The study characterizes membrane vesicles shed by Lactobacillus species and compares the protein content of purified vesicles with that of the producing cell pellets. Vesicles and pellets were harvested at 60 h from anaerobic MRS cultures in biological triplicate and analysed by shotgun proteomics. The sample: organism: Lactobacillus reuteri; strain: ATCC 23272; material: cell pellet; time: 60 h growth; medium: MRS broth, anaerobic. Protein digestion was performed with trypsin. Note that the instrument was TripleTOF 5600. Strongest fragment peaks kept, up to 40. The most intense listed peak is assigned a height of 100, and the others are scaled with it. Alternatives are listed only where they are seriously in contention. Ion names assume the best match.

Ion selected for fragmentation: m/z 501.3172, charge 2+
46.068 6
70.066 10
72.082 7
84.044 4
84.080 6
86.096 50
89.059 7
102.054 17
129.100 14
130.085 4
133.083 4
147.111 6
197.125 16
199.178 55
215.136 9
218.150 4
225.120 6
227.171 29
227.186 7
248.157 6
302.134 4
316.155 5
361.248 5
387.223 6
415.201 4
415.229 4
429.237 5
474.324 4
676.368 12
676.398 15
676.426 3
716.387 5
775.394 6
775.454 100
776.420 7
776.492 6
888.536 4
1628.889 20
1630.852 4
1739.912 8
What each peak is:
147.11,y1
248.16,y2
361.25,y3
474.32,y4
676.40,y6
775.45,y7
888.54,y8
227.17,b2
129.10,y1-H2O
130.09,y1-NH3
199.18,a2
197.13,internal-LT-H2O
215.14,internal-LT
302.13,internal-VSD
429.24,internal-SDIL
72.08,V immonium
84.08,K-NH3 immonium
86.10,L/I immonium
Rank 1: LIVSDILTK (99%)
Chemical formula: C46H84N10O14
Precursor mass error: +3.0 ppm
Cleavages seen: 7 of 8
Order not shown by the fragments: S4-D5